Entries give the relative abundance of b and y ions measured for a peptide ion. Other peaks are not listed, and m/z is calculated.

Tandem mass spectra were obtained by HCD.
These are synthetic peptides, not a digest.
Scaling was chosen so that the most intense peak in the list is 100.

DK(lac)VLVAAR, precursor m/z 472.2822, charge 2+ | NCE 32
175.119 49 y1
246.156 9 y2
316.150 83 b2
317.193 25 y3
414.769 1 y7^2
415.219 46 b3
416.262 31 y4
528.303 11 b4
529.346 100 y5
628.414 100 y6
698.408 1 b6
769.445 1 b7
828.530 3 y7

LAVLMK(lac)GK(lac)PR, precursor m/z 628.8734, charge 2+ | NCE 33
175.119 21 y1
185.128 57 b2
272.172 29 y2
284.197 47 b3
365.216 3 y5^2
397.281 4 b4
430.737 14 y6^2
472.288 9 y3
487.279 6 y7^2
529.309 65 y4
536.813 3 y8^2
729.425 72 y5
860.466 100 y6
973.550 85 y7
1072.618 30 y8
1143.655 6 y9

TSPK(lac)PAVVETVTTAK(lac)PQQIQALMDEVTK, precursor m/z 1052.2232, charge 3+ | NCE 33
147.113 18 y1
189.087 7 b2
248.160 18 y2
286.140 4 b3
347.229 7 y3
476.271 10 y4
486.256 20 b4
491.266 5 b9^2
541.790 4 b10^2
591.298 11 y5
654.346 4 b6
722.339 22 y6
750.890 29 y13^2
753.414 17 b7
835.423 19 y7
850.948 11 y14^2
876.475 9 b16^2
906.460 19 y8
981.525 8 b9
987.514 6 y17^2
1034.519 24 y9
1082.573 4 b10
1147.603 19 y10
1152.094 14 y20^2
1181.641 4 b11
1201.628 11 y21^2
1275.661 18 y11
1500.773 100 y13
1700.889 9 y14
1771.926 4 y15

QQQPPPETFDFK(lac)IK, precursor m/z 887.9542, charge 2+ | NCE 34
147.113 20 y1
257.124 47 b2
260.197 12 y2
385.183 29 b3
460.313 9 y3
598.814 14 y9^2
607.381 18 y4
647.340 66 y10^2
695.866 28 y11^2
722.408 7 y5
869.477 9 y6
970.524 15 y7
1099.567 5 y8
1196.620 49 y9
1293.672 59 y10
1390.725 100 y11

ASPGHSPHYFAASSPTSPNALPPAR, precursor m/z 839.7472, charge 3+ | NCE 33
159.076 8 b2
175.119 34 y1
386.180 12 b8^2
418.243 15 y8^2
440.262 100 y4
467.712 8 b9^2
541.246 20 b10^2
553.346 14 y5
576.765 17 b11^2
624.383 11 y6
738.426 12 y7
835.478 52 y8
922.510 19 y9
1023.558 20 y10
1120.611 65 y11
1152.522 11 b11
1207.643 14 y12
1294.675 14 y13
1365.712 9 y14
1397.623 8 b14

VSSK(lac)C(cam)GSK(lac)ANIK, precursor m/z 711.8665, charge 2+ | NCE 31
147.113 39 y1
187.108 33 b2
260.197 14 y2
274.140 2 b3
366.716 1 y6^2
374.240 24 y3
395.227 1 y7^2
445.277 27 y4
474.256 9 b4
618.816 1 y10^2
638.814 3 b11^2
645.393 18 y5
691.308 3 b6
732.425 18 y6
789.446 100 y7
978.456 1 b8
1163.536 1 b10

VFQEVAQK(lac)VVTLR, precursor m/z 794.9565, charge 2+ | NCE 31
175.119 40 y1
247.144 16 b2
288.203 9 y2
375.203 26 b3
389.251 44 y3
458.285 3 y7^2
488.319 38 y4
504.245 27 b4
543.338 1 y9^2
587.388 26 y5
603.314 11 b5
671.888 3 y11^2
674.351 3 b6
745.422 1 y12^2
787.504 31 y6
802.409 8 b7
915.562 43 y7
986.599 100 y8
1002.525 5 b8
1085.668 46 y9
1101.594 4 b9
1214.710 34 y10
1342.769 18 y11
1489.837 1 y12

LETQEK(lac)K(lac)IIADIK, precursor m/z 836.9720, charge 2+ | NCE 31
147.113 65 y1
243.134 100 b2
260.197 85 y2
344.182 16 b3
375.224 48 y3
401.203 24 b6^2
446.261 76 y4
472.240 7 b4
501.261 14 b7^2
536.834 2 y8^2
559.345 52 y5
601.283 8 b5
665.385 2 y10^2
672.429 36 y6
715.909 14 y11^2
780.430 1 y12^2
801.399 8 b6
872.545 43 y7
1001.515 14 b7
1072.661 42 y8
1114.599 5 b8
1201.704 34 y9
1227.683 4 b9
1329.762 7 y10
1430.810 14 y11

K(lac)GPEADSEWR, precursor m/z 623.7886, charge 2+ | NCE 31
175.119 21 y1
258.145 38 b2
346.654 1 y5^2
355.198 9 b3
361.198 38 y2
484.240 10 b4
490.241 4 y3
495.220 100 y8^2
523.731 7 y9^2
555.277 4 b5
577.273 34 y4
670.304 3 b6
692.300 37 y5
763.337 56 y6
886.379 1 b8
892.380 28 y7
989.432 81 y8
1046.454 77 y9
1072.458 1 b9

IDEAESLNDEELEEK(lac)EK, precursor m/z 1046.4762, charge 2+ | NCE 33
147.113 20 y1
229.118 70 b2
276.155 11 y2
358.161 59 b3
429.198 31 b4
476.271 48 y3
558.241 9 b5
605.314 54 y4
734.357 42 y5
847.441 40 y6
976.483 33 y7
1105.526 45 y8
1220.553 42 y9
1334.596 100 y10
1447.680 40 y11
1534.712 60 y12
1663.755 18 y13

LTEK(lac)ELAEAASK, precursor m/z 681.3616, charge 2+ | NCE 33
147.113 24 y1
215.139 35 b2
234.145 26 y2
305.182 24 y3
376.219 38 y4
505.262 27 y5
509.774 13 y9^2
544.298 9 b4
576.299 58 y6
624.820 6 y11^2
673.340 7 b5
689.383 61 y7
818.425 100 y8
1018.542 54 y9
1147.584 48 y10
1248.632 18 y11